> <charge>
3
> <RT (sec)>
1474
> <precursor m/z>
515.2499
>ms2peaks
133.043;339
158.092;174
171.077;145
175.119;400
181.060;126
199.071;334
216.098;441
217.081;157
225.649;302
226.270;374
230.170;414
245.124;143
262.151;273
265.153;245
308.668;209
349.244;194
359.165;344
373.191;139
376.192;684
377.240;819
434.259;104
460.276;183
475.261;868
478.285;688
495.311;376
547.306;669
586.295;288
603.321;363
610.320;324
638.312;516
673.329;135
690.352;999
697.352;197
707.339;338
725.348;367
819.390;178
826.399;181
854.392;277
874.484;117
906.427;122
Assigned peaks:
175.119	y1
262.151	y2
376.192	y3
475.261	y4
603.321	y5
690.352	y6
819.390	y7
906.427	y8
377.240	b1
478.285	b2
638.312	b3
725.348	b4
854.392	b5
158.092	y1-NH3
245.124	y2-NH3
359.165	y3-NH3
586.295	y5-NH3
673.329	y6-NH3
460.276	b2-H2O
707.339	b4-H2O
349.244	a1
610.320	a3
697.352	a4
826.399	a5
199.071	int(SE-H2O)
216.098	int(SQ)
217.081	int(SE)
133.043	C(cam) immonium
230.170	whole tag
Best match: [TMT6plex]-FTC[Carbamidomethyl]SESQVNSR - almost certain, 99%
Mods: a TMT 6/10/11-plex tag on the N-terminus and carbamidomethylation on C3; Mass error: -1.3 ppm; Cleavages seen: 10 of 10; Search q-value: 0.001; From protein: Cation-independent mannose-6-phosphate receptor (IGF2R, P11717); Organism: Homo sapiens; Order not shown by the fragments: none

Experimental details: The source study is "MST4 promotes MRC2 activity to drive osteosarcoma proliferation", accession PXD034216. The biological material was derived from Homo sapiens. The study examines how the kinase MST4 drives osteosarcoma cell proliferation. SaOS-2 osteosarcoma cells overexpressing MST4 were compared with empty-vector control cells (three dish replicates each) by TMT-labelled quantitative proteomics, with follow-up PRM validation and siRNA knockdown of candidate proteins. Experimental condition: strain: SaOS-2; material: osteosarcoma cells; tmt mix: MST4 overexpression and empty vector control, three replicates each. Proteins were cut into peptides with trypsin. The spectra come from Orbitrap Fusion, and fragmentation was by HCD.